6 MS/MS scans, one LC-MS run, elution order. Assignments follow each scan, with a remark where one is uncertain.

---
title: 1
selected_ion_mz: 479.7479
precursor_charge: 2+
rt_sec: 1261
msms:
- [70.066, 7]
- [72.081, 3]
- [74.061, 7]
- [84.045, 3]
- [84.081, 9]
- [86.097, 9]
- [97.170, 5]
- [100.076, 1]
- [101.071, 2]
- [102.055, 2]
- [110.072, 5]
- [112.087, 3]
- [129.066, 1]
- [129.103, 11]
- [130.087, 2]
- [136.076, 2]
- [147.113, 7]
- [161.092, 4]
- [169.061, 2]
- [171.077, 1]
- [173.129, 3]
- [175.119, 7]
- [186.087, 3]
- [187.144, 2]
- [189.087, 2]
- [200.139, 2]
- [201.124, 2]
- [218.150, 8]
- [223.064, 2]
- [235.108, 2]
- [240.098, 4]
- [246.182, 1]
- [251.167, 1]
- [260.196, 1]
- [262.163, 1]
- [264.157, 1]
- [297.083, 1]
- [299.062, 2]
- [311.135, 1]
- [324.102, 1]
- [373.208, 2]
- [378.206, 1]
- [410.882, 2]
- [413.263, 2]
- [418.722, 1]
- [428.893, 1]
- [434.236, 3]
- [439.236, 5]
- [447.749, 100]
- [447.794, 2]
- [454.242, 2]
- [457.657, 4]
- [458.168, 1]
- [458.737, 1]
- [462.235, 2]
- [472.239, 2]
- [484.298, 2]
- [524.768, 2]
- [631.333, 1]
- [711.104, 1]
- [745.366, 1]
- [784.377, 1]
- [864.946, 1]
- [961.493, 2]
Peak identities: {"175.119": "y1", "251.167": "y4 2+", "240.098": "b2", "311.135": "b3", "458.168": "b4", "784.377": "b7", "413.263": "y3-NH3", "484.298": "y4-NH3", "631.333": "y5-NH3", "84.045": "a1", "447.749": "precursor-CH4SO 2+", "72.081": "immonium V", "101.071": "immonium Q", "112.087": "immonium R-NH3"}
Candidates:
1. (pyro)-QQAM(ox)AVRR: 50%
Observed mass: 957.481 Da

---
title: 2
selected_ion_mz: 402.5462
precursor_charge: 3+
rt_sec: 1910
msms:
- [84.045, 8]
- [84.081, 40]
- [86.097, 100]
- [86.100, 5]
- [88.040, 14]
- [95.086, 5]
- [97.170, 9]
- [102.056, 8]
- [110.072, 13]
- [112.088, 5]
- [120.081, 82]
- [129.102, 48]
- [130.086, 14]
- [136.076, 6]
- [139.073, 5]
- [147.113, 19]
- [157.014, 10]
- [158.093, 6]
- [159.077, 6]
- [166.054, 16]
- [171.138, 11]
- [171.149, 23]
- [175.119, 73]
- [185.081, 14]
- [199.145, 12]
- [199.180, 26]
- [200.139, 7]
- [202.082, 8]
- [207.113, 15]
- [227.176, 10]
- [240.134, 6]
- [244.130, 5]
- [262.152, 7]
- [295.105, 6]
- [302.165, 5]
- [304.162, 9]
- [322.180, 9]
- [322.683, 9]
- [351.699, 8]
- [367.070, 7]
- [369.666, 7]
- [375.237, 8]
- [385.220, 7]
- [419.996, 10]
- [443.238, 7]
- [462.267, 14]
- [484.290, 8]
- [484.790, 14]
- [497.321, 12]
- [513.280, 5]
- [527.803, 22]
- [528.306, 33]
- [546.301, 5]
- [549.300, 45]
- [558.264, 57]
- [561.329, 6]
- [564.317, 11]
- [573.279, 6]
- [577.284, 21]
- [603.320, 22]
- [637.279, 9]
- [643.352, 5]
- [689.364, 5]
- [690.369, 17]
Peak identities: {"175.119": "y1", "262.152": "y2", "375.237": "y3", "462.267": "y4", "549.300": "y5", "158.093": "b3 2+", "443.238": "b4", "558.264": "b5", "603.320": "precursor 2+", "84.045": "immonium Q-NH3", "86.097": "immonium L/I", "88.040": "immonium D", "112.088": "immonium R-NH3"}
Candidates:
1. RASQDVSSLSR: 99%
Monoisotopic mass: 1204.6160 Da
Observed mass: 1204.617 Da
Residues the ladder does not order: R1-S3

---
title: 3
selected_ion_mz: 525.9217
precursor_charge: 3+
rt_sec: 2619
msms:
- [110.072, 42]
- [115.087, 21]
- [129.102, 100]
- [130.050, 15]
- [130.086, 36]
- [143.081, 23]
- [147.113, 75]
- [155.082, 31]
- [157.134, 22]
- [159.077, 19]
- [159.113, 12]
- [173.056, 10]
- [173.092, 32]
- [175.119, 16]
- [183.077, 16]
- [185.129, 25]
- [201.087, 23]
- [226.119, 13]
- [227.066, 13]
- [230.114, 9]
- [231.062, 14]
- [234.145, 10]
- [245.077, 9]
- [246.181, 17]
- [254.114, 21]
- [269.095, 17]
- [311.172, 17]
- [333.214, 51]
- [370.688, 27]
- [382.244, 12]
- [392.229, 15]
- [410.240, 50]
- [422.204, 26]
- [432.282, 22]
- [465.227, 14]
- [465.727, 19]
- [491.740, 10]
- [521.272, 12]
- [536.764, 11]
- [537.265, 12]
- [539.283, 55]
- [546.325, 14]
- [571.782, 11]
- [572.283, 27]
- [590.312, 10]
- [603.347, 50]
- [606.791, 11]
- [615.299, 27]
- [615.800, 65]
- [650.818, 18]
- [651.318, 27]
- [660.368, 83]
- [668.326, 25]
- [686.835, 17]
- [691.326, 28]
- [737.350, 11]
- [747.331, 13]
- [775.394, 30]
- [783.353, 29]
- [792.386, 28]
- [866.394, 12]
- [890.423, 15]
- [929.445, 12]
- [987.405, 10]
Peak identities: {"147.113": "y1", "246.181": "y2", "333.214": "y3", "432.282": "y4", "546.325": "y5", "603.347": "y6", "660.368": "y7", "775.394": "y8", "890.423": "y9", "201.087": "b2", "129.102": "y1-H2O", "130.086": "y1-NH3", "183.077": "b2-H2O", "311.172": "b3-H2O", "410.240": "b4-H2O", "539.283": "b5-H2O", "668.326": "b6-H2O", "783.353": "b7-H2O", "173.092": "a2", "173.056": "int DG", "227.066": "int ED-H2O", "231.062": "int DD", "245.077": "int ED"}
Candidates:
1. EAKVEEDDGGNVSVK: 99%
Monoisotopic mass: 1574.7424 Da
Observed mass: 1574.743 Da
Residues the ladder does not order: E1-A2, K3-E6

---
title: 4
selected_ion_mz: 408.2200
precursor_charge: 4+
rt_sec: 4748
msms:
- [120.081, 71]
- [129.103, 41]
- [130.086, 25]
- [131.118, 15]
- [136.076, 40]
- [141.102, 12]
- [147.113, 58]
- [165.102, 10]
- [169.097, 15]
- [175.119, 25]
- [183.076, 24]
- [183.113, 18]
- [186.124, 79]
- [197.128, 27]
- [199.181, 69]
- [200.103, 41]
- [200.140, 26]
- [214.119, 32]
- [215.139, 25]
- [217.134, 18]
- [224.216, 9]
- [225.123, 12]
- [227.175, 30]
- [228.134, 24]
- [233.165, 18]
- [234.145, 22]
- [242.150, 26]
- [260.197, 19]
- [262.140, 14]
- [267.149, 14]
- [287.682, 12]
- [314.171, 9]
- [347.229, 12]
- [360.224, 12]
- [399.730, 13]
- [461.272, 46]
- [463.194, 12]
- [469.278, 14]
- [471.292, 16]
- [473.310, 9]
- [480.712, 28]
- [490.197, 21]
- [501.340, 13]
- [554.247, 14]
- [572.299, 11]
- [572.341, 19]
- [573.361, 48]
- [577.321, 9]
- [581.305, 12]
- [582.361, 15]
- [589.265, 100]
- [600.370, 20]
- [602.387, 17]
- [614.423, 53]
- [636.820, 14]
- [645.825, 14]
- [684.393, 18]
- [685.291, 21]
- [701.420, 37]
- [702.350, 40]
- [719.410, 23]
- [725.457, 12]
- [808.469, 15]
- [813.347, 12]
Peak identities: no ion series assigned
Candidates: no peptide assigned
Observed mass: 1628.851 Da

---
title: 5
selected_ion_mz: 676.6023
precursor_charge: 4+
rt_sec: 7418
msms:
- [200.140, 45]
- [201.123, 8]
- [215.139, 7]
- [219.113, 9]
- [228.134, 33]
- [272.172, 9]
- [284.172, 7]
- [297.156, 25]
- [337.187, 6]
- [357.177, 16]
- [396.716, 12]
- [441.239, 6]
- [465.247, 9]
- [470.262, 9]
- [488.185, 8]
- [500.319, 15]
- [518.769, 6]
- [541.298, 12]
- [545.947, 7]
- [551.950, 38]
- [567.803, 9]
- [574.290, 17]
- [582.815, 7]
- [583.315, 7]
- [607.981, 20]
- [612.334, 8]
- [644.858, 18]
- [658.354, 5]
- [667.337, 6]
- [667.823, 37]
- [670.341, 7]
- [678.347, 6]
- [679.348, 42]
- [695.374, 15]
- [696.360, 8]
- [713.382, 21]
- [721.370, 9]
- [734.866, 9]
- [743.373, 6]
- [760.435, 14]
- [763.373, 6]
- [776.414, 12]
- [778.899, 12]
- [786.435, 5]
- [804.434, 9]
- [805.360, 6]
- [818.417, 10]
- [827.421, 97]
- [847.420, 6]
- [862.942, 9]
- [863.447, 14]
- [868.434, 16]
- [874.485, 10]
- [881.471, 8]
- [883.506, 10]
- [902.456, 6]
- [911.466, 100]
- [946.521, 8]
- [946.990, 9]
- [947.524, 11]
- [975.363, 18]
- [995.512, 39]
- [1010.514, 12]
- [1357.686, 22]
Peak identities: no ion series assigned
Candidates: no peptide assigned
Observed mass: 2702.380 Da

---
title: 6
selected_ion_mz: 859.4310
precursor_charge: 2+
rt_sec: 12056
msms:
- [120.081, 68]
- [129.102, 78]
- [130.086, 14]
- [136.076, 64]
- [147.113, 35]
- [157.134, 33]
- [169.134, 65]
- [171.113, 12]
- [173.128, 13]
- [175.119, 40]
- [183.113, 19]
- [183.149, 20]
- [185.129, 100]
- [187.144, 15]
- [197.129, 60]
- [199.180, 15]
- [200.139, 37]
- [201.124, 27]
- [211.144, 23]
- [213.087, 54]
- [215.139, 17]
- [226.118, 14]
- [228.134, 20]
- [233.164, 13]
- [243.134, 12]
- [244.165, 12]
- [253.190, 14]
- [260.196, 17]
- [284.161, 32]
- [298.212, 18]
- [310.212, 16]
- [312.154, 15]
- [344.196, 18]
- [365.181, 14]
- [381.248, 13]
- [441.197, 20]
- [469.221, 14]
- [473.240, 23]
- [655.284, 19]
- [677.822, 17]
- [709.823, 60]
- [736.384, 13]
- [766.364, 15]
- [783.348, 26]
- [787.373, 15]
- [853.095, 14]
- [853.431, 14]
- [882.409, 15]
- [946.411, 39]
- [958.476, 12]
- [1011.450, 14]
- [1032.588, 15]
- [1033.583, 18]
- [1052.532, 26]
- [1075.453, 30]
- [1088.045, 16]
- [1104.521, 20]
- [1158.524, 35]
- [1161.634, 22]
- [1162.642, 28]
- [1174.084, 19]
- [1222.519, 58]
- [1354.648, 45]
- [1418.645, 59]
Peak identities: no ion series assigned
Candidates: no confident match
Observed mass: 1716.847 Da

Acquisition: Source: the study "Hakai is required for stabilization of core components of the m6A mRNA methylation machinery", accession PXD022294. Sample origin: Drosophila melanogaster. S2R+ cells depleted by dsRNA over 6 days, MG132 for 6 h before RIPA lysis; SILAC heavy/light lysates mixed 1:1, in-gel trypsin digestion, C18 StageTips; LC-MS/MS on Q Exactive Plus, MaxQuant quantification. Experimental condition: strain: S2R+; material: cells; genotype: control knockdown (lacZ dsRNA). The digesting enzyme was trypsin. Mass spectrometer Q Exactive Plus, fragmentation HCD.